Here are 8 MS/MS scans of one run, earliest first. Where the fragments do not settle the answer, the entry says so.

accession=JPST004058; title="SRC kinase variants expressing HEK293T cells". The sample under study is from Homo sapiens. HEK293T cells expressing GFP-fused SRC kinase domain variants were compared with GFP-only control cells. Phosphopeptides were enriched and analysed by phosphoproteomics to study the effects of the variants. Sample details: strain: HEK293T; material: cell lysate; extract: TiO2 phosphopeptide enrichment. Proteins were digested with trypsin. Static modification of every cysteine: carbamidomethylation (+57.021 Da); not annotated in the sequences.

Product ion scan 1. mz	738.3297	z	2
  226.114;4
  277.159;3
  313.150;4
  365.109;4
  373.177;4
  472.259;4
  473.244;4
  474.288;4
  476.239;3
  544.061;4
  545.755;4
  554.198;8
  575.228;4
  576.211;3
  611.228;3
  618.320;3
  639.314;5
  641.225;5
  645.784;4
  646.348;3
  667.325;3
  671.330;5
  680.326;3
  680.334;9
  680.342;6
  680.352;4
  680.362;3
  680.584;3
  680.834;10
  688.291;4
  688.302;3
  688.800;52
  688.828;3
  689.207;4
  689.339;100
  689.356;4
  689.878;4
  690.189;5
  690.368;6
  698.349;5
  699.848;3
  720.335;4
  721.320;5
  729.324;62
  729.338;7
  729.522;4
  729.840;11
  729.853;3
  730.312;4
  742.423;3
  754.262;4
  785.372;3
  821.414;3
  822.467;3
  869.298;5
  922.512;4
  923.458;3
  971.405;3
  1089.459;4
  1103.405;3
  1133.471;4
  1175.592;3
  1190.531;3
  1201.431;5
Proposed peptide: ERTS[Phospho]TSSSSVQAR 0.65; alternatively ERTST[Phospho]SSSSVQAR 0.10
Positional isomers that this scan does not fully resolve.
Peak identities (best match): b4 554.198, precursor-H3PO4++ 689.339, precursor-H2O++ 729.324, y8 821.414, y10 1089.459

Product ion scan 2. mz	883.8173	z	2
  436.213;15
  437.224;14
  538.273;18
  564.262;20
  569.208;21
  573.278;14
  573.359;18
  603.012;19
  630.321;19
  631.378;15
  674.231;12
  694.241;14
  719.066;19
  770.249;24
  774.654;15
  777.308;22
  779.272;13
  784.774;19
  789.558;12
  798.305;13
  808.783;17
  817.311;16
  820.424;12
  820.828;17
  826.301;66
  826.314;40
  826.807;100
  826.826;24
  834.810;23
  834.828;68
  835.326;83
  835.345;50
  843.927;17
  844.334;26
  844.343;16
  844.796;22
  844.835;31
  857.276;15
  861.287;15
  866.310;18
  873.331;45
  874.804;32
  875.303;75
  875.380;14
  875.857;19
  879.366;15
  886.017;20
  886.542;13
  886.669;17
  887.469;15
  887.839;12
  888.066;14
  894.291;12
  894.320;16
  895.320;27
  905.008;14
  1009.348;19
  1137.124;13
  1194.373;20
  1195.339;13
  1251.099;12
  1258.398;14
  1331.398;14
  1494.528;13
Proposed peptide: DYTY[Phospho]RDY[Phospho]GHSSSR 0.70; alternatively DYT[Phospho]YRDY[Phospho]GHSSSR 0.15; alternatively DY[Phospho]TYRDY[Phospho]GHSSSR 0.10
Positional isomers that this scan does not fully resolve.
Peak identities (best match): y4 436.213, y5 573.278, y10++ 694.241, b5 779.272, y12-H2O++ 817.311, y12++ 826.301, y12++ isotope 826.807, precursor-H3PO4++ 834.828, precursor-H3PO4++ isotope 835.326, a6 866.310, y7 873.331, precursor-H2O++ 874.804, precursor-NH3++ 875.303, b6 894.291, b8 1194.373, b9 1331.398

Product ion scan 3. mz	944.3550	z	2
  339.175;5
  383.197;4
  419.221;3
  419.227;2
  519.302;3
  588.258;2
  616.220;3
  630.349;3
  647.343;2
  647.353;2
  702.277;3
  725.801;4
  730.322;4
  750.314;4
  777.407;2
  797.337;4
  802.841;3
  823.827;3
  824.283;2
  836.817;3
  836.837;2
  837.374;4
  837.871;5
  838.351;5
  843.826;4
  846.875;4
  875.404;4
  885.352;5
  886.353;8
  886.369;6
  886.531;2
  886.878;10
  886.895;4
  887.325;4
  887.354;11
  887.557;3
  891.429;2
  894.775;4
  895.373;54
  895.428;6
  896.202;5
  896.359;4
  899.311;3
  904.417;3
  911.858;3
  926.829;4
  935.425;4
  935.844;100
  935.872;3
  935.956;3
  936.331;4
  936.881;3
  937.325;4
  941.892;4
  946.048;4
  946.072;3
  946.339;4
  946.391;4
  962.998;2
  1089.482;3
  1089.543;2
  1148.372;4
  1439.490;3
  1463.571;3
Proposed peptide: QINYKEDS[Phospho]ES[Phospho]DGSQK 0.70; alternatively QINYKEDS[Phospho]ESDGS[Phospho]QK 0.10; alternatively QINYKEDSES[Phospho]DGS[Phospho]QK 0.05
Positional isomers that this scan does not fully resolve.
Protein: Remodeling and spacing factor 1 (RSF1, Q96T23)
Peak identities (best match): y4 419.227, b5 647.353, b7 891.429, precursor-H3PO4++ 895.373, y8-H3PO4 899.311, precursor-NH3++ 935.844, b9-H3PO4 1089.482

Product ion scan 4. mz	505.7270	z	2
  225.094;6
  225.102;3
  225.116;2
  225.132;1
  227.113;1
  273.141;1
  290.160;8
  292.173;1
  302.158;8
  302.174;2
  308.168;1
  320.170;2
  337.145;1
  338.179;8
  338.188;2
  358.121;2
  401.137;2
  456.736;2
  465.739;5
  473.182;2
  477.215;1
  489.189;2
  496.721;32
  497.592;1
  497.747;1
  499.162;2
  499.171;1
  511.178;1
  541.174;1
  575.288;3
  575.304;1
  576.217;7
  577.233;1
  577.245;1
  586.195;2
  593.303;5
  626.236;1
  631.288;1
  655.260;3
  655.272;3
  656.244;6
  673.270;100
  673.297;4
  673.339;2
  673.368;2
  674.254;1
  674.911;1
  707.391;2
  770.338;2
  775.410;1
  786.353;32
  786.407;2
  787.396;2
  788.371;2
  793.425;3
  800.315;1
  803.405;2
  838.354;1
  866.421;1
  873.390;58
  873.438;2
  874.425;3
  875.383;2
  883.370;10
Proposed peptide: HSLPSAY[Phospho]R 0.99
Chemical formula: C41H64N13O15P
Matched intensity: 71%
Protein: Splicing factor, suppressor of white-apricot homolog (SFSWAP, Q12872)
Peak identities: b2 225.102, b3-H2O 320.170, y5++ 337.145, b3 338.179, precursor-H3PO4++ 456.736, y3 489.189, precursor-H2O++ 496.721, int. PSAY[Phospho] 499.162, b6-H2O 575.288, y4 576.217, b6 593.303, y5-H2O 655.260, y5-NH3 656.244, y5 673.270, y6 786.353, y7 873.390

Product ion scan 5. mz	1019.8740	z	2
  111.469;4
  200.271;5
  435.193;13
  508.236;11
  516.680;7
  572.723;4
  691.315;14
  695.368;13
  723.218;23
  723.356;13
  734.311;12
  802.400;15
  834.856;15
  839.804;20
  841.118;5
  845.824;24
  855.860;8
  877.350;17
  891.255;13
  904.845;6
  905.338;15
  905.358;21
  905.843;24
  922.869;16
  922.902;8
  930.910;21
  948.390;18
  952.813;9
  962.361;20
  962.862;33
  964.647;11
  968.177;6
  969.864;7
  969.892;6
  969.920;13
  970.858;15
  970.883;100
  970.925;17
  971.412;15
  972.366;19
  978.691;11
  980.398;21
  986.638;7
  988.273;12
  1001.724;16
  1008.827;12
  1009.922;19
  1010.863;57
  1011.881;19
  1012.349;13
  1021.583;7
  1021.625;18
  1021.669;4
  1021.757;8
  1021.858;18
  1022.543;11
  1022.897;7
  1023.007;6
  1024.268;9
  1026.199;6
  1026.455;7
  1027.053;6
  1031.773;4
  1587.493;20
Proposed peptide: DDYPSRGY[Phospho]S[Phospho]DRDGYGR 0.60; alternatively DDY[Phospho]PSRGYS[Phospho]DRDGYGR 0.15
Positional isomers that this scan does not fully resolve.
Peak identities (best match): y4-NH3 435.193, y6 723.356, b6 734.311, y14-H3PO4++ 855.860, y14++ 904.845, y15++ 962.361, y15++ isotope 962.862, precursor-H3PO4++ 970.883, precursor-H2O++ 1010.863, b12 1587.493

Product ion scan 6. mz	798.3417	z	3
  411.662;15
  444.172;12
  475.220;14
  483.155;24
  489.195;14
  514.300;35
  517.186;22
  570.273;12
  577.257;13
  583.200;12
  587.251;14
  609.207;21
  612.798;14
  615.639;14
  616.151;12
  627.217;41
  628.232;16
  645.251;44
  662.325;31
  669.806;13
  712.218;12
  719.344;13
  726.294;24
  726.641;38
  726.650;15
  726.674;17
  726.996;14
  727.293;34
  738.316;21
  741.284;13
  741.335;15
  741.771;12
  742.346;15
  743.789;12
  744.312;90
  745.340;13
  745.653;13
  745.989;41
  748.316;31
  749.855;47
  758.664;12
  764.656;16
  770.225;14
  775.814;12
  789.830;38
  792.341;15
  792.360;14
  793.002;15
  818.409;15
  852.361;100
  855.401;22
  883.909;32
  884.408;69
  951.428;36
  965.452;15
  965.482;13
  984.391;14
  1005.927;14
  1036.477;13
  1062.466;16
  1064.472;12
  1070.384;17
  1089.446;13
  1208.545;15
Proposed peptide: TGGPAY[Phospho]GPSSDVSTASETESEKR 0.90
Chemical formula: C94H150N27O44P
Matched intensity: 18%
Protein: RNA-binding protein FXR2 (FXR2, P51116)
Peak identities: b6-H2O 609.207, y11++ 612.798, b6 627.217, y12++ 662.325, y20+++ 726.650, y21+++ 745.653, y22+++ 764.656, precursor-H2O+++ 792.341, y16++ 855.401, y17++ 883.909, y8 965.452, y9 1036.477, b11 1070.384

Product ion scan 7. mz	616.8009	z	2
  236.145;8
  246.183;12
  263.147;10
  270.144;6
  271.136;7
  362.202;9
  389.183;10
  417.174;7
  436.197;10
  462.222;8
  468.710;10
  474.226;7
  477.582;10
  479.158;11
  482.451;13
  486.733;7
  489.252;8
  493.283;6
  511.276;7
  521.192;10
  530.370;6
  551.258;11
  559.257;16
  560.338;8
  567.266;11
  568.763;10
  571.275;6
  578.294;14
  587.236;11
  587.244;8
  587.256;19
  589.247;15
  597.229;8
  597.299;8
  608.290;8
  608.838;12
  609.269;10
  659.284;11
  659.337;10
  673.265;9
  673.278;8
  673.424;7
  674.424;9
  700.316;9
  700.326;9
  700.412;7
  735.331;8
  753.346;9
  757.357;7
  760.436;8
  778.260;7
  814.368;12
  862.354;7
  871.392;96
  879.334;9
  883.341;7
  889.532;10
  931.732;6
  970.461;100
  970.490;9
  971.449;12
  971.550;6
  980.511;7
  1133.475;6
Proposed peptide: YT[Phospho]SQLQVSVK 0.45; alternatively YTS[Phospho]QLQVSVK 0.45
Positional isomers that this scan does not fully resolve.
Protein: Centrosomal protein of 170 kDa protein B (CEP170B, Q9Y4F5)
Peak identities (best match): y2 246.183, y5 560.338, precursor-NH3++ 608.290, b5 673.265, y6 673.424, y9-H3PO4 971.550

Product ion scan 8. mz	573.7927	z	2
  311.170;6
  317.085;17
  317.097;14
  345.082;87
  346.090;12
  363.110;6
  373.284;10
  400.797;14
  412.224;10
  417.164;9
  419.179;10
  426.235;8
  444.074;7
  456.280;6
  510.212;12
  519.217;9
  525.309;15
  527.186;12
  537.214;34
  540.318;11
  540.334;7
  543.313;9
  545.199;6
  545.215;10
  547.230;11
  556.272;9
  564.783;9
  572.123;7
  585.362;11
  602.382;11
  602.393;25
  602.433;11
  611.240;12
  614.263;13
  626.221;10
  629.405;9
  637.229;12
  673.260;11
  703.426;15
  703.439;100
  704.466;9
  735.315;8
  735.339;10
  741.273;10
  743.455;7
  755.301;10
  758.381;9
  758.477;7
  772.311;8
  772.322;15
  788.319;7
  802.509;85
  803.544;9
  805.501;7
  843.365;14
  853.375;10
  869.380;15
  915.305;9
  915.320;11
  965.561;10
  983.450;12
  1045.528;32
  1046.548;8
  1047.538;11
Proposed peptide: TY[Phospho]VTQTLLK 0.99
Chemical formula: C49H84N11O18P
Matched intensity: 45%
Protein: Origin recognition complex subunit 5 (ORC5, O43913)
Peak identities: a2 317.085, b2 345.082, y3 373.284, int. QTLL 456.280, b4-H2O 527.186, b4 545.199, precursor-H2O++ 564.783, y5-NH3 585.362, y5 602.382, b5 673.260, y6 703.439, y7 802.509, b7-H2O 869.380, b8-NH3 983.450, y8 1045.528